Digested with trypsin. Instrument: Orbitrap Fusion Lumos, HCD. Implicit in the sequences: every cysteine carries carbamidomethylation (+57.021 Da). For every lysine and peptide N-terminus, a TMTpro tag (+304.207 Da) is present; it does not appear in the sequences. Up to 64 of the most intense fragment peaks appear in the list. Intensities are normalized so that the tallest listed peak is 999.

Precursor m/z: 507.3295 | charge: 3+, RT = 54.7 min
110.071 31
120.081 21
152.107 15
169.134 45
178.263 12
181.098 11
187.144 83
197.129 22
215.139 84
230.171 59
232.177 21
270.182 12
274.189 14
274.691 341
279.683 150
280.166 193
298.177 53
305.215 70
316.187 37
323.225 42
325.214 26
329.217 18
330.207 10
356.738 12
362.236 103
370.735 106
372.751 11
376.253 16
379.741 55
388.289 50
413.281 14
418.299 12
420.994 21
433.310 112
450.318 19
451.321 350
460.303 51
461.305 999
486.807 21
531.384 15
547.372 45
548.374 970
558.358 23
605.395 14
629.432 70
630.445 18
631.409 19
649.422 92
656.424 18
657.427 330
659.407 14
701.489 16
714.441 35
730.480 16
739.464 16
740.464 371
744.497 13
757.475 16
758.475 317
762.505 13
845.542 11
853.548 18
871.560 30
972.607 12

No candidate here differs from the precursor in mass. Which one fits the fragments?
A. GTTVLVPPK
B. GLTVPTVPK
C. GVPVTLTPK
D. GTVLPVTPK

Result: C, GVPVTLTPK.

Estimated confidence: 0.99
Identified fragments:
m/z 451.32: y1
m/z 548.37: y2
m/z 274.69: y2^2+
m/z 649.42: y3
m/z 325.21: y3^2+
m/z 762.51: y4
m/z 362.24: b1
m/z 461.31: b2
m/z 558.36: b3
m/z 657.43: b4
m/z 758.48: b5
m/z 871.56: b6
m/z 972.61: b7
m/z 631.41: y3-18
m/z 744.50: y4-18
m/z 372.75: y4-18^2+
m/z 845.54: y5-18
m/z 740.46: b5-18
m/z 853.55: b6-18
m/z 433.31: a2
m/z 629.43: a4
m/z 730.48: a5
m/z 169.13: internal-VP-28
m/z 187.14: internal-TL-28
m/z 197.13: internal-VP
m/z 215.14: internal-TL
m/z 280.17: internal-PVT-18
m/z 298.18: internal-PVT
m/z 316.19: internal-TLT
m/z 305.22: intact tag